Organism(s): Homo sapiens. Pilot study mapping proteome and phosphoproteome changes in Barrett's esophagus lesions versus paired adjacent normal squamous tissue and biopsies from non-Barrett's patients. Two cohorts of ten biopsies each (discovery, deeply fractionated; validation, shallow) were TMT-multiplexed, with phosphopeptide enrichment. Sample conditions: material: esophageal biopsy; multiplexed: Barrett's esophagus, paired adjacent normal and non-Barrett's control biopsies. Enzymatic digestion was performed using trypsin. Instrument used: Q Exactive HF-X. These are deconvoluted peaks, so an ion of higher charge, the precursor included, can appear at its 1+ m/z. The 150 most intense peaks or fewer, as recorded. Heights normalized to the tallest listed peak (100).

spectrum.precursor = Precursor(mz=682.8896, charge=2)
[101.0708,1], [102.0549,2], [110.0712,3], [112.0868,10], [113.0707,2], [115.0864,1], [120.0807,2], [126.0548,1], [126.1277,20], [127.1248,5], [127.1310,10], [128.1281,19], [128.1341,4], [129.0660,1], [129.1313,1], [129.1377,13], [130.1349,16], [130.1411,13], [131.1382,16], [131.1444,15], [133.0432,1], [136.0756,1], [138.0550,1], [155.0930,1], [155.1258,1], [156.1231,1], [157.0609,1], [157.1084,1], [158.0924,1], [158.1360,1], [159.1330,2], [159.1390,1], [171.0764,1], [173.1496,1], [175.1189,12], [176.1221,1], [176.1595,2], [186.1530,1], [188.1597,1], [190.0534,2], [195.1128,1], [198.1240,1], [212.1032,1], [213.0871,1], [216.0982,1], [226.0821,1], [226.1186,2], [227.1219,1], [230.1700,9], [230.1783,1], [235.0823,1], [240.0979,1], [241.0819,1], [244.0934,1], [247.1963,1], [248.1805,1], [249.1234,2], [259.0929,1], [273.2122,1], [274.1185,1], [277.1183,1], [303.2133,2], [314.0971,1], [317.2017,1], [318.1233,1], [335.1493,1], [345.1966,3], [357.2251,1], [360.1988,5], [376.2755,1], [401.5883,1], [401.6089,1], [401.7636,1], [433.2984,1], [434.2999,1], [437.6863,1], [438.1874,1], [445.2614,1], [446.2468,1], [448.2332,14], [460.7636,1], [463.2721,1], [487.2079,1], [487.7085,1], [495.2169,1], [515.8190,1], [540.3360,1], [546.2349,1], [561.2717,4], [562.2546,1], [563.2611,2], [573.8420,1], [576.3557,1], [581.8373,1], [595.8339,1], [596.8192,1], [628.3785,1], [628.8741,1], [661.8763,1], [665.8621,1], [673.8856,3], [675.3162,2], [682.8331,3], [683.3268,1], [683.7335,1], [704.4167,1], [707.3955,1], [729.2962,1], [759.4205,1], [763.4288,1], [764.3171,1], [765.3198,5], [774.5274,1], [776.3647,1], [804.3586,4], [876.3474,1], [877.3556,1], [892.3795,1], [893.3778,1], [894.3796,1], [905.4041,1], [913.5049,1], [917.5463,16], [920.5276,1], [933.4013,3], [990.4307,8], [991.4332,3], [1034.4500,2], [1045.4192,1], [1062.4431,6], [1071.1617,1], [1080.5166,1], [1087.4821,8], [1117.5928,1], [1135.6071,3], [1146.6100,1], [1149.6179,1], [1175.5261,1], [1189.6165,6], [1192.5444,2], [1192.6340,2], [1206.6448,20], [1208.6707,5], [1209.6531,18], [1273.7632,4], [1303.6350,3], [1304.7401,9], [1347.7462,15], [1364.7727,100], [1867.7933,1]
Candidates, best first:
  (tmt)-SQK(tmt)DIC(cam)R | uncertain, 45%
  (tmt)-SQK(tmt)DLC(cam)R | uncertain, 45%
Precursor neutral mass: 1363.765 Da
Assignments, assuming the first:
ion	m/z
imm. Q	101.0708
imm. R-NH3	112.0868
reporter ion	126.1277
reporter ion	127.1248
reporter ion	127.1310
reporter ion	128.1281
reporter ion	128.1341
reporter ion	129.1313
reporter ion	129.1377
reporter ion	130.1349
reporter ion	130.1411
reporter ion	131.1382
reporter ion	131.1444
imm. C(cam)	133.0432
y1-H2O	157.1084
y1-NH3	158.0924
y1	175.1189
y1 iso1	176.1221
whole tag	230.1700
b1	317.2017
y2-NH3	318.1233
y2	335.1493
b2	445.2614
y3	448.2332
y5++	460.7636
b5++	515.8190
y4-NH3	546.2349
y4	563.2611
b6++	595.8339
prec-H2O++	673.8856
a3	774.5274
b4	917.5463
prec	1364.7727